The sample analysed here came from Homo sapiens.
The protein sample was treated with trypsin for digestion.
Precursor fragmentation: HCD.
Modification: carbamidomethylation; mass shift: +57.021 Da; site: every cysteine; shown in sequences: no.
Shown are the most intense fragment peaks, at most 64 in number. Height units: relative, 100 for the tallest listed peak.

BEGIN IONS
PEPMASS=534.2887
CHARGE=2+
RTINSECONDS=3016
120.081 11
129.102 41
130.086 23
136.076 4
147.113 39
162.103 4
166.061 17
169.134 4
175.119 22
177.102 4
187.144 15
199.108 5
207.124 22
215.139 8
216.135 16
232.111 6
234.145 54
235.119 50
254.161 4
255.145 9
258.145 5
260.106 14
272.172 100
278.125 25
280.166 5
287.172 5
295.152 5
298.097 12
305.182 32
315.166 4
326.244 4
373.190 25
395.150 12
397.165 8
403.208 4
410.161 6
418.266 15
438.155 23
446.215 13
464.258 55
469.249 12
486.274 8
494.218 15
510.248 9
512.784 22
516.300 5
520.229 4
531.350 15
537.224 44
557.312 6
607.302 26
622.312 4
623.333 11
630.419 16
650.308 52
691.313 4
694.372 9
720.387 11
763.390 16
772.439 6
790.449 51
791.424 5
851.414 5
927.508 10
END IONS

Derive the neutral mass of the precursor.
1066.563 Da = 2 × (m/z − 1.00728).

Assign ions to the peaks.
147.113 y_1 +K; 234.145 y_2 +S; 305.182 y_3 +A; 418.266 y_4 +L; 531.350 y_5 +L; 630.419 y_6 +V; 790.449 y_7 +C; 927.508 y_8 +H; 464.258 y_8 2+; 278.125 b_2 +(+43.01)-PH; 438.155 b_3 +C; 537.224 b_4 +V; 650.308 b_5 +L; 763.390 b_6 +L; 129.102 y_1-H2O; 130.086 y_1-NH3; 216.135 y_2-H2O; 287.172 y_3-H2O; 772.439 y_7-H2O; 373.190 b_6-H2O 2+; 410.161 a_3; 622.312 a_5; 232.111 int CV-CO; 260.106 int CV; 298.097 int HC; 326.244 int VLL; 397.165 int HCV; 486.274 int CVLL; 510.248 int HCVL

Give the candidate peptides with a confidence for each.
- (+43.01)-PHCVLLASK, probability 99%

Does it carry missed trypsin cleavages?
None present.